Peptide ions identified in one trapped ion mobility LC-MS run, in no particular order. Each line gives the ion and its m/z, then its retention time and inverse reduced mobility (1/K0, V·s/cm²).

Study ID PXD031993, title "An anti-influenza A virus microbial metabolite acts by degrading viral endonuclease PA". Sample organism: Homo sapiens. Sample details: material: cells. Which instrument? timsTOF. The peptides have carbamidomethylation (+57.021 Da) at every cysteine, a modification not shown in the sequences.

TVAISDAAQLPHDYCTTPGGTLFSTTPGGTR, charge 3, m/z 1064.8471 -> 1/K0 1.062, RT 62.8 min
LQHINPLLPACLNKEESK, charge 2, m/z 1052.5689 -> 1/K0 1.207, RT 42.2 min
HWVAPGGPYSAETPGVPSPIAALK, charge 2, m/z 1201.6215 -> 1/K0 1.321, RT 65.1 min
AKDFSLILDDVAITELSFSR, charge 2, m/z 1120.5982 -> 1/K0 1.272, RT 86.9 min
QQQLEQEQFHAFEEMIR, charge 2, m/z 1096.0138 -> 1/K0 1.229, RT 64.1 min
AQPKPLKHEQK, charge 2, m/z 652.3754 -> 1/K0 0.940, RT 3.8 min
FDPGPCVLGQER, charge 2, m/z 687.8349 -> 1/K0 0.965, RT 41.0 min
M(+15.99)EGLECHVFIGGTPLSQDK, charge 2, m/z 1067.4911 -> 1/K0 1.204, RT 50.5 min
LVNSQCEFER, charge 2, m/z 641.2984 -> 1/K0 0.932, RT 20.5 min
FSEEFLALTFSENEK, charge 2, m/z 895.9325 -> 1/K0 1.112, RT 77.1 min
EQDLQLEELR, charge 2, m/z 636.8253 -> 1/K0 0.944, RT 41.6 min
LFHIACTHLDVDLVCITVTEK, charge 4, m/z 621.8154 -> 1/K0 0.853, RT 71.8 min
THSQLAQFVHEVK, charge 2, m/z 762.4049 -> 1/K0 1.114, RT 29.6 min
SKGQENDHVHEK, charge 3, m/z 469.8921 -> 1/K0 0.772, RT 1.9 min
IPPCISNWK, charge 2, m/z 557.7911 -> 1/K0 0.888, RT 41.8 min
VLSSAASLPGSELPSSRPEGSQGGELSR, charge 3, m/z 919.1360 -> 1/K0 1.005, RT 42.4 min
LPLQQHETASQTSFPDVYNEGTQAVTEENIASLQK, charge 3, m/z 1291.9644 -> 1/K0 1.154, RT 64.0 min
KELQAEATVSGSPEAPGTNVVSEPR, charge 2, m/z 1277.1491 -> 1/K0 1.327, RT 33.6 min
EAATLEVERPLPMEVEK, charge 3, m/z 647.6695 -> 1/K0 0.883, RT 48.3 min
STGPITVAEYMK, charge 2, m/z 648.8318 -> 1/K0 0.942, RT 48.4 min
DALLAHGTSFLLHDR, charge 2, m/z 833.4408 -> 1/K0 1.140, RT 53.7 min
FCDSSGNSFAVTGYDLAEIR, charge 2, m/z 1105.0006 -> 1/K0 1.217, RT 68.6 min
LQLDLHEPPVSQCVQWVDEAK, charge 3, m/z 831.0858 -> 1/K0 0.961, RT 65.1 min
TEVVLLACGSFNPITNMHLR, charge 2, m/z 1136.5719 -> 1/K0 1.332, RT 77.6 min
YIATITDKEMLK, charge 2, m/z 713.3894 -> 1/K0 1.042, RT 36.6 min
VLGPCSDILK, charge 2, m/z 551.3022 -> 1/K0 0.905, RT 42.5 min
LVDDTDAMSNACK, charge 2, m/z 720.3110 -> 1/K0 0.995, RT 20.5 min
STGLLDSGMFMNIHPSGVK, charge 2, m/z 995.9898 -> 1/K0 1.254, RT 67.3 min
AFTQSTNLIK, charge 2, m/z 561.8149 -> 1/K0 0.913, RT 32.4 min